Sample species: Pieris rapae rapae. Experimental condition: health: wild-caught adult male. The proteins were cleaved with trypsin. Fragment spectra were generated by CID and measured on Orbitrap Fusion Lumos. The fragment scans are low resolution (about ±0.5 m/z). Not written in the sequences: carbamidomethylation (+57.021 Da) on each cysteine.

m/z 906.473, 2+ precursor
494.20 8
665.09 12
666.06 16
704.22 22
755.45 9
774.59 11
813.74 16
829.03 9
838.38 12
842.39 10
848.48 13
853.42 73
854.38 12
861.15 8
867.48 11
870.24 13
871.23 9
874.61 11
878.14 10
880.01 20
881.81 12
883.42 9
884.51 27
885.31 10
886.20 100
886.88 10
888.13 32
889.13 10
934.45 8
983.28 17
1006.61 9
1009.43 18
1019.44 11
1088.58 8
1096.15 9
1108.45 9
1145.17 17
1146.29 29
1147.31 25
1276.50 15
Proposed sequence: SVVSYEQSDLPLFSLK - 90%
Modified residues: none
Chemical formula: C83H130N18O27
Calculated monoisotopic mass: 1810.9353 Da
Matched intensity: 11%
Bonds covered: 5 of 15
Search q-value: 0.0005
Neutral mass: 1810.931 Da
Residues whose order the peaks leave open: S1-Y5, S8-L10, P11-L12, F13-K16
Matched peaks: 704.22 (y6+) | 1276.50 (y11+) | 665.09 (b6+) | 1019.44 (y9+) | 1108.45 (b10+) | 494.20 (y4+)